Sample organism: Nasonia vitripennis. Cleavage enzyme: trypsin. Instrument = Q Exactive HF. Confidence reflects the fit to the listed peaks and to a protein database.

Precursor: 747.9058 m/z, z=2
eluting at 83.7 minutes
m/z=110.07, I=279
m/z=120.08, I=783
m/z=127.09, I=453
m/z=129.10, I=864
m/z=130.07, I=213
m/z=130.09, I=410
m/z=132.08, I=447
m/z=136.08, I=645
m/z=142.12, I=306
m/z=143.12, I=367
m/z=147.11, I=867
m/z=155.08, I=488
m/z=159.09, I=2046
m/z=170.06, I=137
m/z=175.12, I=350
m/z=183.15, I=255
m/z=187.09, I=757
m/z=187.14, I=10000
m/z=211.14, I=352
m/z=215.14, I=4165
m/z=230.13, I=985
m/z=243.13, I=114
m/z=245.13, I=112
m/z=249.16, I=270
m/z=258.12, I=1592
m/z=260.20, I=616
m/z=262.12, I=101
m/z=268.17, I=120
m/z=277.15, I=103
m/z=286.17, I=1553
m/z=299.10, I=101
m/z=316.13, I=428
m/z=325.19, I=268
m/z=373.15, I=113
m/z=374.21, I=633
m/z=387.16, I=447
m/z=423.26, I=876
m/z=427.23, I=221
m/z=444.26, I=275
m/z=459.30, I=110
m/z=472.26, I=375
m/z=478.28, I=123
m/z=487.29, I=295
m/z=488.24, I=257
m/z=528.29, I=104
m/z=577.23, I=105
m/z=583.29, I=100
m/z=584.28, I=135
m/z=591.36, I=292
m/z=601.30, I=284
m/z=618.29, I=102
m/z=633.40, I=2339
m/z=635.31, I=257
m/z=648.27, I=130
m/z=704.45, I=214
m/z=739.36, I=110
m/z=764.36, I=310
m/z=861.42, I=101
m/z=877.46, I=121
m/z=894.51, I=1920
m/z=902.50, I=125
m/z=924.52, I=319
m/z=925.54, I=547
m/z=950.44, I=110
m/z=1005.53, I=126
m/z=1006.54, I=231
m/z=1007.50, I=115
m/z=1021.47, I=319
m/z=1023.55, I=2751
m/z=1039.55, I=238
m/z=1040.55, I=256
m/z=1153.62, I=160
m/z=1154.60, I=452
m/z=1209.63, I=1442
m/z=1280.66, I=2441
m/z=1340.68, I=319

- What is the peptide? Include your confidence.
  TIAWEFNPLYIK, very high

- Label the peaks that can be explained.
  120.08 = imm F, 129.10 = y1-H2O, 130.09 = y1-NH3, 136.08 = imm Y, 147.11 = y1, 159.09 = imm W, 183.15 = internal-PL-CO, 187.14 = a2, 211.14 = internal-PL, 215.14 = b2, 230.13 = internal-AW-CO, 249.16 = internal-LY-CO, 258.12 = internal-AW, 260.20 = y2, 262.12 = internal-FN, 268.17 = b3-H2O, 277.15 = internal-LY, 286.17 = b3, 316.13 = internal-WE, 325.19 = internal-NPL, 374.21 = internal-PLY, 387.16 = internal-AWE, 423.26 = y3, 444.26 = a4, 472.26 = b4, 487.29 = internal-PLYI, 583.29 = b5-H2O, 601.30 = b5, 633.40 = y5, 894.51 = y7, 1005.53 = y8-H2O, 1023.55 = y8, 1209.63 = y9, 1280.66 = y10

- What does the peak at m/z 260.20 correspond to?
  m/z 260.20 is due to y2, that is, the last 2 residues (IK), charge 1+.